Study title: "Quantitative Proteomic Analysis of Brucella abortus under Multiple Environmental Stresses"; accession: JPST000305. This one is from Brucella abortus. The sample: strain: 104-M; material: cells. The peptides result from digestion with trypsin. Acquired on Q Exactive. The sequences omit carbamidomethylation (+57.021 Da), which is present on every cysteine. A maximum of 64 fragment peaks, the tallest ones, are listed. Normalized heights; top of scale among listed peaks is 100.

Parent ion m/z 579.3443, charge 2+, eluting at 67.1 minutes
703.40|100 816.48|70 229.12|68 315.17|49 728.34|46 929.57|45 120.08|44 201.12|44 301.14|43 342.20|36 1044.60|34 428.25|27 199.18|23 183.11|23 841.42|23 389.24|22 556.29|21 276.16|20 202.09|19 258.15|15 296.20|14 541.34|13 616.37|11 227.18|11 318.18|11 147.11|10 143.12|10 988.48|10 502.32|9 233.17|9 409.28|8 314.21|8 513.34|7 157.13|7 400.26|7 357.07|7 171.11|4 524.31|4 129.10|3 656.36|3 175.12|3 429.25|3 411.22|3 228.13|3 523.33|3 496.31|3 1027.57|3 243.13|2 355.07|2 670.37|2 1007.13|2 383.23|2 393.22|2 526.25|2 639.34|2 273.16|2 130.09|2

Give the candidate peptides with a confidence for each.
LDLLSNLIEK
Certainty: near certain, 99%

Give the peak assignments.
129.10 y1-18, 130.09 y1-17, 147.11 y1, 199.18 int(LL-28), 201.12 a2, 227.18 int(LL), 228.13 int(NL), 229.12 b2, 243.13 int(IE), 258.15 y2-18, 276.16 y2, 314.21 a3, 315.17 int(LSN), 342.20 b3, 389.24 y3, 428.25 int(LLSN), 502.32 y4, 524.31 b5-18, 616.37 y5, 639.34 b6-17, 656.36 b6, 703.40 y6, 816.48 y7, 929.57 y8, 1027.57 y9-17, 1044.60 y9
Likely co-fragmented peptide: GLFLGDYFAR (2+), giving 171.11 b2, 175.12 y1, 318.18 b3, 393.22 y3, 556.29 y4, 728.34 y6, 841.42 y7